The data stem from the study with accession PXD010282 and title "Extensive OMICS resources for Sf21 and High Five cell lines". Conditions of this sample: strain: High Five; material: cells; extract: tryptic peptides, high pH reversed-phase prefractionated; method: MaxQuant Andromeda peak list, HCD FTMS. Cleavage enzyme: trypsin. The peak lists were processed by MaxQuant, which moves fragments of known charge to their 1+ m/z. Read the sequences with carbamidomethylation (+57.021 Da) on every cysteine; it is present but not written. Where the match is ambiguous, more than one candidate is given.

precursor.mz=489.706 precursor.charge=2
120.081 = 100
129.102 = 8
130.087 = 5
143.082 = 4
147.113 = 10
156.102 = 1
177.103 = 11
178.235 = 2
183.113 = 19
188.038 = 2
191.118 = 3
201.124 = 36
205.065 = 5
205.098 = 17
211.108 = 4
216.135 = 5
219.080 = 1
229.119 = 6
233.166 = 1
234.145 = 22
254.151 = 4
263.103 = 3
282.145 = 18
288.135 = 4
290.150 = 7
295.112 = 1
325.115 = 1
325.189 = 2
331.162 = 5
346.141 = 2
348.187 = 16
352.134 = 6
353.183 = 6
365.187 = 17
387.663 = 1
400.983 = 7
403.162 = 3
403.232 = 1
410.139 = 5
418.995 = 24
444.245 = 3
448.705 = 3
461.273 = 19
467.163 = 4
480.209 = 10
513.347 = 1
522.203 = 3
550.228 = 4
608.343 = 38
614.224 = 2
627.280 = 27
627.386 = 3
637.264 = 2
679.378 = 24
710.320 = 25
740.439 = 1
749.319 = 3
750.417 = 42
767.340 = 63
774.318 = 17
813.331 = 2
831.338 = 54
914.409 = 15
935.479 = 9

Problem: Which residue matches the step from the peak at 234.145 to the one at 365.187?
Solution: Delta = 131.042; match: methionine (M) (residue mass 131.040).

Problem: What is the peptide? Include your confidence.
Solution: FGM(+15.99)FDMSK (prob. 99%)

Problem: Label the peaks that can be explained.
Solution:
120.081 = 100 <immonium F>
129.102 = 8 <y1-H2O>
130.087 = 5 <y1-NH3>
143.082 = 4 <unknown>
147.113 = 10 <y1>
156.102 = 1 <unknown>
177.103 = 11 <a2>
178.235 = 2 <unknown>
183.113 = 19 <unknown>
188.038 = 2 <unknown>
191.118 = 3 <unknown>
201.124 = 36 <unknown>
205.065 = 5 <unknown>
205.098 = 17 <b2>
211.108 = 4 <unknown>
216.135 = 5 <y2-H2O>
219.080 = 1 <unknown>
229.119 = 6 <unknown>
233.166 = 1 <unknown>
234.145 = 22 <y2>
254.151 = 4 <unknown>
263.103 = 3 <unknown>
282.145 = 18 <unknown>
288.135 = 4 <b3-CH4SO>
290.150 = 7 <unknown>
295.112 = 1 <unknown>
325.115 = 1 <unknown>
325.189 = 2 <unknown>
331.162 = 5 <unknown>
346.141 = 2 <unknown>
348.187 = 16 <unknown>
352.134 = 6 <b3>
353.183 = 6 <unknown>
365.187 = 17 <y3>
387.663 = 1 <y6++>
400.983 = 7 <unknown>
403.162 = 3 <unknown>
403.232 = 1 <unknown>
410.139 = 5 <internal M(+15.99)FD>
418.995 = 24 <unknown>
444.245 = 3 <unknown>
448.705 = 3 <unknown>
461.273 = 19 <unknown>
467.163 = 4 <internal GM(+15.99)FD>
480.209 = 10 <y4>
513.347 = 1 <unknown>
522.203 = 3 <unknown>
550.228 = 4 <b5-CH4SO>
608.343 = 38 <unknown>
614.224 = 2 <b5>
627.280 = 27 <y5>
627.386 = 3 <unknown>
637.264 = 2 <unknown>
679.378 = 24 <unknown>
710.320 = 25 <y6-CH4SO>
740.439 = 1 <unknown>
749.319 = 3 <unknown>
750.417 = 42 <unknown>
767.340 = 63 <y7-CH4SO>
774.318 = 17 <y6>
813.331 = 2 <y7-H2O>
831.338 = 54 <y7>
914.409 = 15 <unknown>
935.479 = 9 <unknown>

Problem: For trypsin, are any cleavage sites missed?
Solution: Zero.

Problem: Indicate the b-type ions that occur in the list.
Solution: b2, b3 and b5.

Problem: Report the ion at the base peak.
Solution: The ion observed at m/z 120.081 is immonium F. It represents the immonium ion of phenylalanine.